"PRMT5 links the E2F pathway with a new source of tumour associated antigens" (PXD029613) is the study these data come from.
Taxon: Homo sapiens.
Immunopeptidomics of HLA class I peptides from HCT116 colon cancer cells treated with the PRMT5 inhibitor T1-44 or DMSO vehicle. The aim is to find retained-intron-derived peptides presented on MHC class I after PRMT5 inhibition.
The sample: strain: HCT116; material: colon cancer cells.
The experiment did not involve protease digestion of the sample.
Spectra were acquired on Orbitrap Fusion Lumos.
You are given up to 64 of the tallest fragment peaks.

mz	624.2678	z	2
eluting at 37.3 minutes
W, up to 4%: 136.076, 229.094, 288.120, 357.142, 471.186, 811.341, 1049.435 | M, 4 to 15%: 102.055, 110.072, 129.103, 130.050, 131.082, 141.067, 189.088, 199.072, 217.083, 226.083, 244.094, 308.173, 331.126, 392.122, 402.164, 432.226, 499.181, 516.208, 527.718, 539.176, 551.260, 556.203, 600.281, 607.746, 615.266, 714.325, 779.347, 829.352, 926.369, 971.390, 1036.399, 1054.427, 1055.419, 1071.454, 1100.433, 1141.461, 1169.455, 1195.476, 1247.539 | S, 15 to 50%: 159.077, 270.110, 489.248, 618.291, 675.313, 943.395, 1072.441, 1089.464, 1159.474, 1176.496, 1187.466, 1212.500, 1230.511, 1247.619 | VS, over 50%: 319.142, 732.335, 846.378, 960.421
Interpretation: ASENNGGEGIHY (99%)
PTMs: none; Precursor error: -0.3 ppm; Share of listed intensity explained: 79%; Cleavages seen: 10 of 11; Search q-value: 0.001; Taxon: Homo sapiens; Precursor neutral mass: 1246.521 Da
Peak assignments: 102.055 is immonium E; 110.072 is immonium H; 131.082 is a2; 136.076 is immonium Y; 141.067 is b2-H2O; 159.077 is b2; 189.088 is internal-SE-CO; 199.072 is internal-SE-H2O; 217.083 is internal-SE; 226.083 is internal-EN-H2O; 229.094 is internal-NN; 244.094 is internal-EN; 270.110 is b3-H2O; 288.120 is b3; 308.173 is internal-GIH; 319.142 is y2; 331.126 is internal-SEN; 402.164 is b4; 432.226 is y3; 489.248 is y4; 499.181 is b5-NH3; 516.208 is b5; 556.203 is b6-NH3; 600.281 is y5-H2O; 615.266 is precursor-H2O²⁺; 618.291 is y5; 675.313 is y6; 714.325 is y7-H2O; 732.335 is y7; 829.352 is y8-NH3; 846.378 is y8; 943.395 is y9-NH3; 960.421 is y9; 1049.435 is b11-NH3; 1071.454 is y10-H2O; 1072.441 is y10-NH3; 1089.464 is y10; 1159.474 is y11-NH3; 1176.496 is y11; 1247.539 is precursor